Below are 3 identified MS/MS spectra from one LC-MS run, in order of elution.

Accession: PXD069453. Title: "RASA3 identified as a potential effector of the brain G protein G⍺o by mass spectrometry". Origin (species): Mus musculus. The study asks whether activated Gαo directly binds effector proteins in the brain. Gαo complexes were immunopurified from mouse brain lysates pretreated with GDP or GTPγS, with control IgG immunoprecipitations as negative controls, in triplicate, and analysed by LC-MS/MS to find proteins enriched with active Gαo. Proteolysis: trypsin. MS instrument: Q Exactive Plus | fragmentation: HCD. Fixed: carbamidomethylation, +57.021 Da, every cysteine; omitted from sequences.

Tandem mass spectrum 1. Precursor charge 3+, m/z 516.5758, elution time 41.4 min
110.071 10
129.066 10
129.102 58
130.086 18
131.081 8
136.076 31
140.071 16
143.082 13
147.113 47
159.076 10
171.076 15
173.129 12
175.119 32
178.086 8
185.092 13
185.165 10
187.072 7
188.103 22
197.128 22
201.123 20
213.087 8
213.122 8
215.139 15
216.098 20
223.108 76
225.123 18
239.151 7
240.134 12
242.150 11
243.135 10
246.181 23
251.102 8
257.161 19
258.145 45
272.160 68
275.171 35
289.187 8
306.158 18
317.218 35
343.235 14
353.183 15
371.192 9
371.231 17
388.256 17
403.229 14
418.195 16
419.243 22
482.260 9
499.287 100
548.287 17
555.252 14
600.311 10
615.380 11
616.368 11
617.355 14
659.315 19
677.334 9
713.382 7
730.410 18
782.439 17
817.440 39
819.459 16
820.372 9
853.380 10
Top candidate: ETGERPSNEEIMR
Estimated probability: 90%
Fragment ions: y1 (175.12); y2 (306.16); y3 (419.24); y4 (548.29); y5 (677.33); y11²⁺ (659.32); b2-H2O (213.09); b5-H2O (555.25); b8-H2O (853.38)
Probable second peptide in the scan: NTSDVINAAK, charge 2, m/z 516.77; its peaks: y1 (147.11); b2 (216.10); y3 (289.19); y4 (403.23); y6 (615.38); y7 (730.41); y8 (817.44)

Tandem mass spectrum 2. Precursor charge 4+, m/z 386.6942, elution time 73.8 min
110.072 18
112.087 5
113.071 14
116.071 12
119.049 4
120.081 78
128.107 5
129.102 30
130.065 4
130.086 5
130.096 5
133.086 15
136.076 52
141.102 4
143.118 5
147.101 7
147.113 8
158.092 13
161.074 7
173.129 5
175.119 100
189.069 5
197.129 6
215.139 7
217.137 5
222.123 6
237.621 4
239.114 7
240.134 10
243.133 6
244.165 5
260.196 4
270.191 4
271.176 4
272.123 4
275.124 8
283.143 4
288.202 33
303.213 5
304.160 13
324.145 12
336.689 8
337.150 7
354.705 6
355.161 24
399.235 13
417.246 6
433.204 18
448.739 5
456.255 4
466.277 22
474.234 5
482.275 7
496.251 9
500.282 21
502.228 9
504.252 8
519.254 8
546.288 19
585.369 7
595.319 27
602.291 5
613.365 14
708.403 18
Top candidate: EKDFQGMLEYKR
Estimated probability: 99%
Fragment ions: y1 (175.12); y2 (303.21); y3 (466.28); y4 (595.32); y5 (708.40); y5²⁺ (354.71); y7²⁺ (448.74); y1-NH3 (158.09); y8-NH3²⁺ (504.25); b2-H2O (240.13); b3-H2O (355.16); b4-H2O (502.23); int(GM-CO) (161.07); int(GM) (189.07); int(LE-CO) (215.14); int(LE) (243.13); int(KDFQ) (519.25); R-NH3 immonium (112.09); F immonium (120.08); Y immonium (136.08)

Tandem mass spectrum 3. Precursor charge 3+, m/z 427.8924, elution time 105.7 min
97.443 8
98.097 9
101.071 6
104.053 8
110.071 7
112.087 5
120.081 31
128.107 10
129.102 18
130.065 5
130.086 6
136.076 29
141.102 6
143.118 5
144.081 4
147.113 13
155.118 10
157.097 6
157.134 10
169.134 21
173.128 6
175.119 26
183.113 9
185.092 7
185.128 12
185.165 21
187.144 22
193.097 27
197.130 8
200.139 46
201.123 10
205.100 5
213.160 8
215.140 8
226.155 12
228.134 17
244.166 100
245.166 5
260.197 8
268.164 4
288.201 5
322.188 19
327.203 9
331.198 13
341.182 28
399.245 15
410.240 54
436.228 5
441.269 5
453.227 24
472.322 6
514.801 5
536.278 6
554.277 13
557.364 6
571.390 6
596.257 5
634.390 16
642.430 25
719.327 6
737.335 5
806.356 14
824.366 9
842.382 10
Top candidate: NIVLSGGSTMFR
Estimated probability: 99%
Fragment ions: y1 (175.12); y2 (322.19); y3 (453.23); y4 (554.28); y8 (842.38); b2 (228.13); b3 (327.20); y7-H2O (737.34); y8-H2O (824.37); a2 (200.14); M immonium (104.05); R-NH3 immonium (112.09); F immonium (120.08)